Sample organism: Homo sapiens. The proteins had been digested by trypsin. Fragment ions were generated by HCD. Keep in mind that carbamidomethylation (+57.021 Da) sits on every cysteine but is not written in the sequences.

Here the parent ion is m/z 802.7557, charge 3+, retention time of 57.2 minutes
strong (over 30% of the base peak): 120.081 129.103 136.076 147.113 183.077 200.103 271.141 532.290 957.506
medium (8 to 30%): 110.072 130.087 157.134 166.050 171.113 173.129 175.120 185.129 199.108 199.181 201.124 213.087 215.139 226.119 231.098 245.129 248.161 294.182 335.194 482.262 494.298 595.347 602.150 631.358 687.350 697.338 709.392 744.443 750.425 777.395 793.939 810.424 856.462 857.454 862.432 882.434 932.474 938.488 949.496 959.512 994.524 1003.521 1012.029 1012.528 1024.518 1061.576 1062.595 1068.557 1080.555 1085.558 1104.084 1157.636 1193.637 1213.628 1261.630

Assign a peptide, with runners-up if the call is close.
AQAISVLHEMIQQTFNLFSTK
Chance of being right: 99%
Close rivals: -

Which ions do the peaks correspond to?
y1 = 147.113; y2 = 248.161; y3 = 335.194; y4 = 482.262; y5 = 595.347; y6 = 709.392; y7 = 856.462; y8 = 957.506; y9 = 1085.558; y10 = 1213.628; y14++ = 862.432; y17++ = 1012.029; y18++ = 1068.557; y19++ = 1104.084; b2 = 200.103; b3 = 271.141; b10 = 1080.555; b11 = 1193.637; y1-H2O = 129.103; y1-NH3 = 130.087; b2-NH3 = 183.077; internal AI-CO = 157.134; internal IS-CO = 173.129; internal AI = 185.129; internal IS = 201.124; Imm-H = 110.072; Imm-F = 120.081; y17++ iso1 = 1012.528

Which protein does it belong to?
Interferon alpha-21 (IFNA21, P01568), residues 74 to 94; it is shared, with other genes numbering 2.

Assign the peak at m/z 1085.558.
What appears at m/z 1085.558 is y9, namely the last 9 residues (QTFNLFSTK), charge 1+.

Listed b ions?
b2, b3, b10 and b11.